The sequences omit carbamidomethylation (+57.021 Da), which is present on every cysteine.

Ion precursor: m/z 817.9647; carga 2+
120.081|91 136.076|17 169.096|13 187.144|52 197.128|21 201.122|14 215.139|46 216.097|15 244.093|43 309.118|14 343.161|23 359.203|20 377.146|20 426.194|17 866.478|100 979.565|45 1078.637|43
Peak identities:
ion	m/z
y9	866.478
a2	187.144
b2	215.139
y10	979.565
y11	1078.637
int DQ	244.093
int DQV	343.161
b2-H2O	197.128
int DQ-CO	216.097
int PA	169.096
Top candidate: TIDQVVLPAAGLRPNA
Posterior probability: 90%
Formula: C72H123N21O22
Calculated mass: 1633.9152 Da
Share of listed intensity explained: 67%
Backbone bonds with an ion: 4 of 15
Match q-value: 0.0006
Precursor neutral mass: 1633.915 Da

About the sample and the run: The analysed material came from Microbacterium sp. LEw-1055. The sample: strain: Viu22. Protein cleavage by trypsin. The experiment used Q Exactive HF as its mass spectrometer.